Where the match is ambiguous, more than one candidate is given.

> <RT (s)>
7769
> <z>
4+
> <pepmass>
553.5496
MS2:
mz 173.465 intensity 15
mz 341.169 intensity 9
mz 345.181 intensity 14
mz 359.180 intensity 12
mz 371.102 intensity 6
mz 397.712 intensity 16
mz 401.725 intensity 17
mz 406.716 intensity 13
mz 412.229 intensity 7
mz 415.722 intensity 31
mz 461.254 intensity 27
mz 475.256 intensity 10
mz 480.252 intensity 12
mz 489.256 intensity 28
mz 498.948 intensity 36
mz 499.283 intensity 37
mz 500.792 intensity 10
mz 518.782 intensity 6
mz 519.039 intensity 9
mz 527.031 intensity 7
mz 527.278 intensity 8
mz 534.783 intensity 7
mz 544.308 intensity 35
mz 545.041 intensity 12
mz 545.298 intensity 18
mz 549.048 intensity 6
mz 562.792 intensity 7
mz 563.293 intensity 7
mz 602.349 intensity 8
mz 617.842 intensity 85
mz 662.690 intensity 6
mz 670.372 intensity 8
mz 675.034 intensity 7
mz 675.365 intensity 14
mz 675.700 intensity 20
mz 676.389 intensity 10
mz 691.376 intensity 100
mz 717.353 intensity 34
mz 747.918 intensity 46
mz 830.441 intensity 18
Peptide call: STSRDAVLFFSESLVPTARK [0.90]
PTMs: none
Molecular formula: C98H159N27O31
Intensity explained: 76%
Bonds covered: 6 of 19
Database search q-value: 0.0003
Precursor neutral mass: 2210.169 Da
Residues the ladder does not order: S1-T2, S3-V7, E12-K20
Assigned peaks: 359.18 is b7²⁺, 406.72 is b8-H2O²⁺, 412.23 is y11³⁺, 415.72 is b8²⁺, 461.25 is y12³⁺, 480.25 is b9-H2O²⁺, 489.26 is b9²⁺, 498.95 is y13³⁺, 499.28 is y13³⁺ isotope, 500.79 is y9²⁺, 544.31 is y10²⁺, 549.05 is precursor-H2O⁴⁺, 562.79 is b10²⁺, 563.29 is b10²⁺ isotope, 617.84 is y11²⁺, 675.03 is y18³⁺, 675.37 is y18³⁺ isotope, 675.70 is y18³⁺ 2nd isotope, 691.38 is y12²⁺, 717.35 is b7, 747.92 is y13²⁺, 830.44 is b8

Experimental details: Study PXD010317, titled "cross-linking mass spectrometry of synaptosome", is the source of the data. In terms of species, the sample is from Mus musculus. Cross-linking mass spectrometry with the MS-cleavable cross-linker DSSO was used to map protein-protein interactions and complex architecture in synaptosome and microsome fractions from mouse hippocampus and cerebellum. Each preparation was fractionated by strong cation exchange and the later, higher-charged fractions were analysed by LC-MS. Sample details: run type: fraction series; strain: C57BL/6; material: hippocampus; extract: synaptosome fraction; treatment: DSSO cross-linking; fraction: SCX fraction 18. Cleavage enzyme: trypsin. These are CID spectra acquired on LTQ Orbitrap Elite.